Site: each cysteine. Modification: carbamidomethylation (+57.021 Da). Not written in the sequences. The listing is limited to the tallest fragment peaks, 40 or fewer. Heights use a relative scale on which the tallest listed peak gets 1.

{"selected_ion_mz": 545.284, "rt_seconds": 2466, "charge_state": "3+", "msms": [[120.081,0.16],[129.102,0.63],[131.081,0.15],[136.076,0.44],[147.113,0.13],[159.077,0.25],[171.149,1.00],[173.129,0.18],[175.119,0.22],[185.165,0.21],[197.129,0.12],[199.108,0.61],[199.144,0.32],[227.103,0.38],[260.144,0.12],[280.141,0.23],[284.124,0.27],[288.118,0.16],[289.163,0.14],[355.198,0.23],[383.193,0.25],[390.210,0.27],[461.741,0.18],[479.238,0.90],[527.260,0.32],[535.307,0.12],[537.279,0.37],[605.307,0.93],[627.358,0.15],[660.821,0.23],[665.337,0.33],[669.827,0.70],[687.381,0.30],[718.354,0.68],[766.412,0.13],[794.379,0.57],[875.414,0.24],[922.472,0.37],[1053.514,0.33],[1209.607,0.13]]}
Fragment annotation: imm F (120.081) | internal-TG-CO (131.081) | internal-TG (159.077) | a2 (171.149) | y1 (175.119) | internal-VP (197.129) | internal-PE-CO (199.108) | b2 (199.144) | internal-PE (227.103) | internal-MK (260.144) | internal-PEG (284.124) | y3 (289.163) | internal-VPEG (383.193) | y4 (390.210) | y8++ (461.741) | y13+++ (479.238) | y9++ (527.260) | y5 (537.279) | y11++ (605.307) | y12-H2O++ (660.821) | y6 (665.337) | y12++ (669.827) | y13++ (718.354) | y7 (794.379) | y8 (922.472) | y9 (1053.514) | y11 (1209.607)
Best candidate: VVPEGVMKEQFTGGR (almost certain)
Mods: none
Calculated mass: 1632.8294 Da
Backbone bonds with an ion: 11 of 14
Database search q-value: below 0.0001
Precursor neutral mass: 1632.830 Da

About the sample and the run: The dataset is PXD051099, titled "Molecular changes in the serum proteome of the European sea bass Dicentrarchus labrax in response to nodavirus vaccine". The biological source of the sample is Dicentrarchus labrax. Conditions of this sample: material: blood serum. Digest: trypsin. MS used: Orbitrap Exploris 480.